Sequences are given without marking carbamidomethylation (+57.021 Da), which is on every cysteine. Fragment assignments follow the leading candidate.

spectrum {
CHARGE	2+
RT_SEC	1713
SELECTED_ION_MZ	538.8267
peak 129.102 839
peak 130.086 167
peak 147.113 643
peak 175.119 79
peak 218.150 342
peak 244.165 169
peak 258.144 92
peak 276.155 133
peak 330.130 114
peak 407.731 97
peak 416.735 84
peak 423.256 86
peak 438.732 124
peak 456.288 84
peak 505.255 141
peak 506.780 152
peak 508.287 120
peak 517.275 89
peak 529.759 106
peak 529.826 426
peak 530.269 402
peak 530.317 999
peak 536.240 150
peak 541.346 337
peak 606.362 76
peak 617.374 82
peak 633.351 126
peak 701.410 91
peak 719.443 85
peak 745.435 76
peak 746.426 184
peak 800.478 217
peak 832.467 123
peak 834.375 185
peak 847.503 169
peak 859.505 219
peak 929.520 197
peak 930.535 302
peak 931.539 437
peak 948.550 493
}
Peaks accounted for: 129.102: y1-H2O+; 130.086: y1-NH3+; 147.113: y1+; 218.150: y2+; 517.275: int QLQF; 529.826: precursor-H2O++; 530.317: precursor-NH3++; 606.362: y5+; 719.443: y6+; 746.426: b6+; 847.503: y7+; 859.505: b7+; 930.535: b8+; 948.550: y8+
Candidates:
#1 KTQLQFIAK | 0.99
Chemical formula: C50H85N13O13 | Calculated mass: 1075.6390 Da | Precursor mass error: -0.1 ppm | Intensity explained: 56% | Bonds covered: 7 of 8 | Residues the ladder does not order: Q5-F6
Probable co-eluting peptide: SRFLIQSVK (2+, m/z 539.32): 617.374: b5+; 745.435: b6+; 832.467: b7+; 931.539: b8+

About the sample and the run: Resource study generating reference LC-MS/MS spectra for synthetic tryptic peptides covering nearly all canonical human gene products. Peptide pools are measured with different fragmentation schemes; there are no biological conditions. Method used for fragmentation: HCD. Sample: chemically synthesised peptides.